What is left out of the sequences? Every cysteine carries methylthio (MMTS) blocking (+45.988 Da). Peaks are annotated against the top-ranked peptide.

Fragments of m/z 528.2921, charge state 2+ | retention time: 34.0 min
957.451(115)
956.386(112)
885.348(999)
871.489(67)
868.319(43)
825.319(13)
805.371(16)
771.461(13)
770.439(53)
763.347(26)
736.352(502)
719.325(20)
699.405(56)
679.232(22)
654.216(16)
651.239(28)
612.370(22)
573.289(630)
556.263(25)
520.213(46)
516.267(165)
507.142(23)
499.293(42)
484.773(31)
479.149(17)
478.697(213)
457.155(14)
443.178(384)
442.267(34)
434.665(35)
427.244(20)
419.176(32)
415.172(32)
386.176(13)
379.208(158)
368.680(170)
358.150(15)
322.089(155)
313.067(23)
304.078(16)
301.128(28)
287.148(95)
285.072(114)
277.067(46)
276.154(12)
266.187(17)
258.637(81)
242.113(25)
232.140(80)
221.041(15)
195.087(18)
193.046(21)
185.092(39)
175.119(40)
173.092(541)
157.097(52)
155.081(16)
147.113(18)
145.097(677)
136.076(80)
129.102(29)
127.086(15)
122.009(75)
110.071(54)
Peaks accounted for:
* 147.113 = y_1
* 442.267 = y_4
* 612.370 = y_6
* 699.405 = y_7
* 770.439 = y_8
* 871.489 = y_9
* 484.773 = y_10++
* 185.092 = b_2
* 129.102 = y_1-H2O
* 427.244 = y_9-H2O++
* 157.097 = a_2
Best match: SPTASLGPPTK 0.90
PTMs: none
Precursor mass error: +3.6 ppm
Share of listed intensity explained: 6%
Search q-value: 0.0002
From protein: Phosphatidylcholine-sterol acyltransferase (Lcat, P18424)
Taxon: Rattus norvegicus
Observed mass: 1054.570 Da
Stretches of unproven order: L6-G7, P8-T10
Apparently also in the isolation window: TACYGHFGR/2 at m/z 529.22, with b_2 173.092, y_1 175.119, y_2 232.140, b_3 322.089, y_3 379.208, y_4 516.267, y_5 573.289, b_6 679.232, y_6 736.352, y_7 885.348, y_8 956.386

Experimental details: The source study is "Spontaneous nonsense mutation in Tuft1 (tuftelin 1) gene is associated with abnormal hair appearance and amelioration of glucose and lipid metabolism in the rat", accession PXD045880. Sample from Rattus norvegicus. Conditions of this sample: strain: BXH6 recombinant inbred; material: liver; genotype: wild type. Proteins were proteolysed with trypsin. Instrument: Orbitrap Exploris 480, HCD.